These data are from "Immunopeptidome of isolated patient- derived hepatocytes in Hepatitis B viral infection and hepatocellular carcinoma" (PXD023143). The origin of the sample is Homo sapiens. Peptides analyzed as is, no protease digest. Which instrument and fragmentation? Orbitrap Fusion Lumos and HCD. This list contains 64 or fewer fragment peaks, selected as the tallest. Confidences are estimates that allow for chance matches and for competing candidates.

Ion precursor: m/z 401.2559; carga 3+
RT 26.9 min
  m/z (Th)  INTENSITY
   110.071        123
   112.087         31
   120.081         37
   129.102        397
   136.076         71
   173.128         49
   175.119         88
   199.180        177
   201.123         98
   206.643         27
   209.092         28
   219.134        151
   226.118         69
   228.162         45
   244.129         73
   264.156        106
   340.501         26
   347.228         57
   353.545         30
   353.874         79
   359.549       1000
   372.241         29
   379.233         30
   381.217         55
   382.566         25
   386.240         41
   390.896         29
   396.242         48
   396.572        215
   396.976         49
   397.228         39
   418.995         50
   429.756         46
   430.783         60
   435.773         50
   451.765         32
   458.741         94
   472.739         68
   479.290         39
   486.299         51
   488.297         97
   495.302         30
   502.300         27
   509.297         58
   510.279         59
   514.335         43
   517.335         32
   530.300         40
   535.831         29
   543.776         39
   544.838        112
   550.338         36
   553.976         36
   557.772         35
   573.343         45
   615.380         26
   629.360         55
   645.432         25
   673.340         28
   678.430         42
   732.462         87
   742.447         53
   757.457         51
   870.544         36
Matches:
#1 IIDKSKAVKTV [0.99]
Molecular formula: C54H100N14O16
Calculated mass: 1200.7442 Da
Precursor mass error: +1.4 ppm
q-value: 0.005
Protein's organism: Homo sapiens
Observed mass: 1200.746 Da
Residues the ladder does not order: A7-V8, T10-V11
Peak annotations: {"199.180": "a2", "219.134": "y2", "544.838": "y10^2", "201.123": "y2-18", "488.297": "y9^2", "732.462": "y7", "430.783": "y8^2", "347.228": "y3", "479.290": "y9-18^2", "517.335": "y5", "535.831": "y10-18^2", "645.432": "y6"}